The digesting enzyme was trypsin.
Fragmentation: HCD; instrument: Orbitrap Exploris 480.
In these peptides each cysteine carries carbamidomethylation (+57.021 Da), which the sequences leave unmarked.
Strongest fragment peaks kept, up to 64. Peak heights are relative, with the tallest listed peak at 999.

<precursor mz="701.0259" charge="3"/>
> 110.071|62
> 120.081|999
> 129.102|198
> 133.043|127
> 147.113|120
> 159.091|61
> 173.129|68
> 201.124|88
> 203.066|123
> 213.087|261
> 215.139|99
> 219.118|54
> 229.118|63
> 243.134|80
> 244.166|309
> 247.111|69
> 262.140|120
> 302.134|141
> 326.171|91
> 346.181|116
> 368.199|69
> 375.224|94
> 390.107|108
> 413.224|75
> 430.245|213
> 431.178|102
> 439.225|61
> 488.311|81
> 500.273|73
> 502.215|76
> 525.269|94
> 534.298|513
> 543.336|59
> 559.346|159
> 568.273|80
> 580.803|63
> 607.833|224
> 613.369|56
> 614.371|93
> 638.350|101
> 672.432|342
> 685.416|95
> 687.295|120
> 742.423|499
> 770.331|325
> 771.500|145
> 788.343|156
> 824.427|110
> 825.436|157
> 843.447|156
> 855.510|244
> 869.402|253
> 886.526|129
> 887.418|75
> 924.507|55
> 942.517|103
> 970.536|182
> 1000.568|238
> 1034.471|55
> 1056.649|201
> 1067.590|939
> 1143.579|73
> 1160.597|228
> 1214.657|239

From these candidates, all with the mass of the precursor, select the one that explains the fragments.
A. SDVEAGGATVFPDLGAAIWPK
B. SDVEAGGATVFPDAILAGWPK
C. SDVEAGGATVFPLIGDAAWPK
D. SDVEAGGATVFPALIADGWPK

Best fit: A
Per candidate, the matched b and y ions number 19 for A, 17 for B, 16 for C and 16 for D.

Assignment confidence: high
Peak annotations: {"imm F": 120.081, "y10": 1067.590, "y10++": 534.298, "y7": 742.423, "b9-H2O": 770.331, "y2": 244.166, "int. PD": 213.087, "b10-H2O": 869.402, "y8": 855.510, "y11": 1214.657, "y11++": 607.833, "y3": 430.245, "y1-H2O": 129.102, "y9": 970.536, "b9": 788.343, "b3": 302.134, "b2": 203.066, "b8": 687.295, "y1": 147.113, "b4": 431.178, "int. PDLGAA": 525.269, "y5": 614.371, "int. PDL": 326.171, "int. TV": 201.124, "b5": 502.215, "b10": 887.418, "int. TV-CO": 173.129, "int. VE": 229.118, "imm W": 159.091, "b11": 1034.471}